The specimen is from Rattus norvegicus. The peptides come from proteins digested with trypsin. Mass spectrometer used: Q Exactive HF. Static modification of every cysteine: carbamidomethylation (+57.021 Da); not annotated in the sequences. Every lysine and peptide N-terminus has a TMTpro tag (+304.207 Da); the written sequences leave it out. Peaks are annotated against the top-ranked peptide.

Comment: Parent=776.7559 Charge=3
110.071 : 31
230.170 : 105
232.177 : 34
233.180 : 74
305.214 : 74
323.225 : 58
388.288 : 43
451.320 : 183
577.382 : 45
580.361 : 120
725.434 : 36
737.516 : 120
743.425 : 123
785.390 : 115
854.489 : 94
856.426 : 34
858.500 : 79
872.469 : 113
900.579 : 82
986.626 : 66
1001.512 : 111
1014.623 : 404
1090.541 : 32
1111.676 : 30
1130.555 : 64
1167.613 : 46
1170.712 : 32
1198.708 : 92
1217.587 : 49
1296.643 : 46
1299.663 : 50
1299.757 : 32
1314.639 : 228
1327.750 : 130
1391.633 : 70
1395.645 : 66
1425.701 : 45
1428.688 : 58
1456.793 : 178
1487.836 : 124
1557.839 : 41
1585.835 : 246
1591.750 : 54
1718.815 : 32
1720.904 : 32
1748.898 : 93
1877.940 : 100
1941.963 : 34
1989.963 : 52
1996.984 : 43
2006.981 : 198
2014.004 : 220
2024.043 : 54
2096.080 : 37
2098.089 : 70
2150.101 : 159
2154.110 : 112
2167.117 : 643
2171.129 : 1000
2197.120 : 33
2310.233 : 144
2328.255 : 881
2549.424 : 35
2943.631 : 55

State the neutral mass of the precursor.
In daltons, 2327.246, from (m/z − 1.00728) × 3.

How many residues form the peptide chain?
11 amino acid residues.

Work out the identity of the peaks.
451.320 [y_1] | 580.361 [y_2] | 743.425 [y_3] | 872.469 [y_4] | 1001.512 [y_5] | 1130.555 [y_6] | 1217.587 [y_7] | 1314.639 [y_8] | 1428.688 [y_9] | 1591.750 [y_10] | 737.516 [b_1] | 900.579 [b_2] | 1014.623 [b_3] | 1111.676 [b_4] | 1198.708 [b_5] | 1327.750 [b_6] | 1456.793 [b_7] | 1585.835 [b_8] | 1748.898 [b_9] | 1877.940 [b_10] | 986.626 [a_3] | 1170.712 [a_5] | 1299.757 [a_6] | 1557.839 [a_8] | 1720.904 [a_9] | 2328.255 [precursor] | 305.214 [cleaved tag]

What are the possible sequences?
KYNPSEEEYEK
Estimated probability: 0.99

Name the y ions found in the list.
y1, y2, y3, y4, y5, y6, y7, y8, y9 and y10.